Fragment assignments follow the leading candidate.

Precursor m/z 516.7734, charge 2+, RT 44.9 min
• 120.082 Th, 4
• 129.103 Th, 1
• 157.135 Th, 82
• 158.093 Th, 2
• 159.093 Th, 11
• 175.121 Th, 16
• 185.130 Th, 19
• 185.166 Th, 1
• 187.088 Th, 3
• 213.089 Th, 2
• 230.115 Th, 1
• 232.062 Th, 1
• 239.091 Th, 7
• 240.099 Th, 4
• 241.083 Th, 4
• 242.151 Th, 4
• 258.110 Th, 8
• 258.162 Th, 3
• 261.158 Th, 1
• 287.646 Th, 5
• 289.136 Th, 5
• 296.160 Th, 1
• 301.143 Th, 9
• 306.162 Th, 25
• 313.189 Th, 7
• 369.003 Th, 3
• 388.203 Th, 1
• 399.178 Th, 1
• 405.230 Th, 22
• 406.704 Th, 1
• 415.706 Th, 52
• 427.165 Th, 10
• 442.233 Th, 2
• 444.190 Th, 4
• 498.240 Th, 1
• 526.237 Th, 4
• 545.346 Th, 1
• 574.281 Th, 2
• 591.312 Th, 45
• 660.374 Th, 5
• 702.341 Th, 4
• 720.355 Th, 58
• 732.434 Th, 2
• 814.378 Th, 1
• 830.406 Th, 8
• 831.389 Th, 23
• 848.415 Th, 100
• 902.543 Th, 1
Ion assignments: 175.121 [y1]; 306.162 [y2]; 405.230 [y3]; 591.312 [y4]; 296.160 [y4^2]; 720.355 [y5]; 848.415 [y6]; 185.130 [b2]; 313.189 [b3]; 442.233 [b4]; 158.093 [y1-NH3]; 289.136 [y2-NH3]; 388.203 [y3-NH3]; 574.281 [y4-NH3]; 287.646 [y4-NH3^2]; 702.341 [y5-H2O]; 830.406 [y6-H2O]; 831.389 [y6-NH3]; 415.706 [y6-H2O^2]; 157.135 [a2]; 230.115 [internal QE-CO]; 240.099 [internal QE-H2O]; 242.151 [internal IQ]; 258.110 [internal QE]; 444.190 [internal QEW]; 159.093 [Imm-W]
Call: AIQEWVMR, probability 99%
PTMs: none; Formula: C46H73N13O12S; Matched intensity: 88%; Backbone bonds with an ion: 6 of 7

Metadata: In terms of species, the sample is from Homo sapiens. The experiment used HCD for fragmentation.